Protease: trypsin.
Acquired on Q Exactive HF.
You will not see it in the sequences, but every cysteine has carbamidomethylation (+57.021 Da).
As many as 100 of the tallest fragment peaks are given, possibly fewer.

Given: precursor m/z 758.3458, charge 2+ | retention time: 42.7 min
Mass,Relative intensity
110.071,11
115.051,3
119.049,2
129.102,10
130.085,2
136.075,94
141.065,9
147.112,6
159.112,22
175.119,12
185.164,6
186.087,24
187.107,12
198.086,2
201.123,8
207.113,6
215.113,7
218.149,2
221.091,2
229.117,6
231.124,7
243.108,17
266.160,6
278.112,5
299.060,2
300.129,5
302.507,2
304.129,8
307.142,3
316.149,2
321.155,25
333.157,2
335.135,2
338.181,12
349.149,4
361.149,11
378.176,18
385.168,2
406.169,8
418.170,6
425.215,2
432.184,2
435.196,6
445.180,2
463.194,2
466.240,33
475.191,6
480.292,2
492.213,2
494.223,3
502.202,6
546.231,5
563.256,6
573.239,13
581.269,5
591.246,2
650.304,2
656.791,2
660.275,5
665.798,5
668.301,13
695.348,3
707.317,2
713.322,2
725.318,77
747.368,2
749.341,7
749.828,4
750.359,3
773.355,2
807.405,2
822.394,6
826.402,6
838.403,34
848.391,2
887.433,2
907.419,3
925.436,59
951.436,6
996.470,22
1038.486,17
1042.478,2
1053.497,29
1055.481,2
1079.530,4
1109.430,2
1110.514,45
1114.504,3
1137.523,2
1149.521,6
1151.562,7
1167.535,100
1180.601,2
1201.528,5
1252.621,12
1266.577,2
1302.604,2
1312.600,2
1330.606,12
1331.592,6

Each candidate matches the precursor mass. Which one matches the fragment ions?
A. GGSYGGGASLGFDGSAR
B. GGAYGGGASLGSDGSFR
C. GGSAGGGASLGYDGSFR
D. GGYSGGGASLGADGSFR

It's B: GGAYGGGASLGSDGSFR. Matched b and y ions stand at 4 for A, 20 for B, 4 for C and 7 for D.

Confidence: almost certain, 99%
Identified fragments: 115.051 b2, 136.075 immonium Y, 175.119 y1, 186.087 b3, 201.123 int. SL, 221.091 int. YG, 243.108 int. GGGA, 278.112 int. YGG, 321.155 a4, 335.135 int. YGGG, 349.149 b4, 378.176 a5, 406.169 b5, 435.196 a6, 445.180 b6-H2O, 463.194 b6, 466.240 y4, 502.202 b7-H2O, 563.256 y5-H2O, 573.239 b8-H2O, 581.269 y5, 591.246 b8, 656.791 y14-H2O++, 660.275 b9-H2O, 665.798 y14++, 668.301 y6, 707.317 y7-H2O, 725.318 y7, 749.341 parent-H2O++, 749.828 parent-NH3++, 773.355 b10-H2O, 838.403 y8, 848.391 b11, 907.419 y9-H2O, 925.436 y9, 996.470 y10, 1053.497 y11, 1110.514 y12, 1149.521 y13-H2O, 1167.535 y13, 1312.600 y14-H2O, 1330.606 y14